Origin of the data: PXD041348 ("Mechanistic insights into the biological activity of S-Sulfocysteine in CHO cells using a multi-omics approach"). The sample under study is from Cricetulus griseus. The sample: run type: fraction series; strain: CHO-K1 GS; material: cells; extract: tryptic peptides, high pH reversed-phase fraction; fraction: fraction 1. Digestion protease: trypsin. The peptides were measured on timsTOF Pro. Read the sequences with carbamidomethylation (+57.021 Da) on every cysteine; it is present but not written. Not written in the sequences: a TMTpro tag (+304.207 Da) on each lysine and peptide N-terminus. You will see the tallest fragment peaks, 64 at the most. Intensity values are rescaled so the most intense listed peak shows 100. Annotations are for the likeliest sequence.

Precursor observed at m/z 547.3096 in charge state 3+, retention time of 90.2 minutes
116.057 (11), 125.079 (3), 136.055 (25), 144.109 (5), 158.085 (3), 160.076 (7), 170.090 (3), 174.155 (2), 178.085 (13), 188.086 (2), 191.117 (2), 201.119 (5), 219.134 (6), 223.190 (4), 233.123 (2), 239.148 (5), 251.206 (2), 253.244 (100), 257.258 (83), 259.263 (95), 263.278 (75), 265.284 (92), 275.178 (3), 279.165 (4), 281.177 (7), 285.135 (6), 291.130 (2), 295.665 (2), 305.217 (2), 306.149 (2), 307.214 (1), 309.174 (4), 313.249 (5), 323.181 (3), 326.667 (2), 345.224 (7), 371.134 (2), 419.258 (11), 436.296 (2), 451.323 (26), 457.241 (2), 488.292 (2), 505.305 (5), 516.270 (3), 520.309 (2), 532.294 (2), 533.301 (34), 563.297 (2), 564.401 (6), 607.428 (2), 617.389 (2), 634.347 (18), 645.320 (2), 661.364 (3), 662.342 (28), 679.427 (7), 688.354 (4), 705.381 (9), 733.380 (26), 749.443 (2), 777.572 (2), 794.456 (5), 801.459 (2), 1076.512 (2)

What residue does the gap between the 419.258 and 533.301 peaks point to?
Gap 114.043: asparagine (N), residue mass 114.043.

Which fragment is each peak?
  533.30 b2
  662.34 b3
  451.32 y1
  733.38 b4
  634.35 a3
  419.26 b1
  705.38 a4
  679.43 y3
  564.40 y2
  505.31 a2
  794.46 y4
  516.27 b2-NH3
  1076.51 b7
  645.32 b3-NH3

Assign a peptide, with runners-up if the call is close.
{"NNEALDDLK": "confident, 99%"}

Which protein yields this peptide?
Endoplasmic reticulum junction formation protein lunapark (Lnpk, A0A9J7JKN5), residues 105 to 113; the same sequence is also encoded elsewhere (other genes: 1).

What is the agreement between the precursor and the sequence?
Error -0.3 ppm vs. calculated m/z 547.3097.

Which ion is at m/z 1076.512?
The signal at m/z 1076.512 is annotated b7: the first 7 residues (NNEALDD), charge 1+.